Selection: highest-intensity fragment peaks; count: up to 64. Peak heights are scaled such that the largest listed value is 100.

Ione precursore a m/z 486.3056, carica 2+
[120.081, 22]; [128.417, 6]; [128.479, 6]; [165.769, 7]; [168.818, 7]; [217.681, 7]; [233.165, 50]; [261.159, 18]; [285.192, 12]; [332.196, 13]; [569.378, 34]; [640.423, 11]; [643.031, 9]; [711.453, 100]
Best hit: FIAAPLLAR, probability 75%; alternatively another sequence or form, probability 25%
Observed mass: 970.597 Da
Matched peaks:
[120.081, 22] "F immonium"; [128.417, 6] "n/a"; [128.479, 6] "n/a"; [165.769, 7] "n/a"; [168.818, 7] "n/a"; [217.681, 7] "n/a"; [233.165, 50] "a2"; [261.159, 18] "b2"; [285.192, 12] "y5 2+"; [332.196, 13] "b3"; [569.378, 34] "y5"; [640.423, 11] "y6"; [643.031, 9] "n/a"; [711.453, 100] "y7"

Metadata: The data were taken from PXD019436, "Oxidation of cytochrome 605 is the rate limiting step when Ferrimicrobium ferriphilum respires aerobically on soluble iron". organism=Ferrimicrobium acidiphilum DSM 19497. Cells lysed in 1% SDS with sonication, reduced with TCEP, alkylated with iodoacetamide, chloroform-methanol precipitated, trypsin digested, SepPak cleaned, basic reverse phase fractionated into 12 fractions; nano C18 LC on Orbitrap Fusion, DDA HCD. The proteins had been digested by trypsin. Fragment spectra were generated by HCD and measured on Orbitrap Fusion.